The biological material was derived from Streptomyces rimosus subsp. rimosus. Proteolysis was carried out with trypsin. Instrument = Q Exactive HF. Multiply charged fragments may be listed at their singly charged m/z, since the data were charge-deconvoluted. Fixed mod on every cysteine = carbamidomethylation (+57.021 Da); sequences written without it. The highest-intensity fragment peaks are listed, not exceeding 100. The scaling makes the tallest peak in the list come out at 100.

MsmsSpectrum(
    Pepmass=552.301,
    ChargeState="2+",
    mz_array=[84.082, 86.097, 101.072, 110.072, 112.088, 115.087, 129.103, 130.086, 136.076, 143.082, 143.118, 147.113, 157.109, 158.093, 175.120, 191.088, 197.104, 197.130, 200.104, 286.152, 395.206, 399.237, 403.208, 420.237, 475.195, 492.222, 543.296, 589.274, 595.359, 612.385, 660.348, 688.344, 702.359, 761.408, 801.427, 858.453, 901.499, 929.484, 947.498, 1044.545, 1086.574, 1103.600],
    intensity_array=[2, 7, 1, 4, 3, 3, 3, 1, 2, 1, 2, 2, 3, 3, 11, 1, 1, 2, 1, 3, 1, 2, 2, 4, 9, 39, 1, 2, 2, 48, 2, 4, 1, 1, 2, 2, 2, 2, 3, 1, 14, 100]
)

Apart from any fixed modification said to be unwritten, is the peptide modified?
Modifications to report: none.

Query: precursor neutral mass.
1102.587 Da. Working: subtract the proton mass 1.00728 from the m/z, then multiply by 2.

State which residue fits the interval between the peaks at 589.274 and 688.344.
The distance between the peaks is 99.070, which fits the residue mass of valine (V), 99.068.

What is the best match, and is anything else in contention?
1. RGYDPVLGAR - almost certain

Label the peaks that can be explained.
1103.600 parent | 612.385 y6 | 492.222 b4 | 175.120 y1 | 475.195 b4-NH3 | 86.097 immonium L/I | 688.344 b6 | 947.498 y9 | 112.088 immonium R-NH3 | 286.152 y3-NH3 | 158.093 y1-NH3 | 157.109 y1-H2O | 399.237 y4-NH3 | 589.274 b5 | 801.427 b7 | 929.484 b9 | 660.348 a6 | 858.453 b8 | 136.076 immonium Y | 595.359 y6-NH3 | 197.130 internal PV | 197.104 b2-NH3 | 543.296 parent-H2O^2

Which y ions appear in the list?
y1, y6 and y9.

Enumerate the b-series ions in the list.
b4, b5, b6, b7, b8 and b9.